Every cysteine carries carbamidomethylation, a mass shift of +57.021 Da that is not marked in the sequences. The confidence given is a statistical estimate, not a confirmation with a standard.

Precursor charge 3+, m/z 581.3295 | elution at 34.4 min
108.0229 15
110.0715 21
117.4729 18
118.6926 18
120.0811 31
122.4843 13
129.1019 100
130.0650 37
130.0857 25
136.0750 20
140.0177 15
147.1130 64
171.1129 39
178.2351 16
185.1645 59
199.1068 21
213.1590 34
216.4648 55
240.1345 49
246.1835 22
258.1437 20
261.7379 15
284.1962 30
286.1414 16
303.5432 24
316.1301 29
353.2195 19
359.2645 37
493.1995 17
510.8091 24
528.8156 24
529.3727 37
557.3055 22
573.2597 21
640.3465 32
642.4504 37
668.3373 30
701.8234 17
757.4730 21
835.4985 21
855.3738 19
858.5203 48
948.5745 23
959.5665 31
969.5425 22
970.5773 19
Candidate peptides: {"EKEWIPTTDLGILVK": "99%"}
PTMs: none
Formula: C81H132N18O24
Calculated monoisotopic mass: 1740.9662 Da
Intensity explained: 46%
Cleavages seen: 11 of 14
Source protein: Small ribosomal subunit protein uS5 (H312_00850, A0A059F3J8)
Organism: Anncaliia algerae
Neutral mass: 1740.967 Da
Stretches of unproven order: E1-K2, E3-W4, G11-I12
Fragment annotation:
- 129.1019: y1-H2O
- 130.0857: y1-NH3
- 147.1130: y1
- 240.1345: b2-H2O
- 246.1835: y2
- 258.1437: b2
- 284.1962: LGI internal
- 359.2645: y3
- 528.8156: y10++
- 529.3727: y5
- 557.3055: KEWI internal
- 573.2597: b4
- 642.4504: y6
- 668.3373: b5-H2O
- 757.4730: y7
- 858.5203: y8
- 959.5665: y9

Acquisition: Sample: Anncaliia algerae. Recorded for this sample: material: purified polar tubes from germinated spores; extract: sequential extract: 2.5% SDS, then 2.5% SDS with 100 mM DTT. Proteins were digested with trypsin. These are HCD spectra acquired on Q Exactive HF.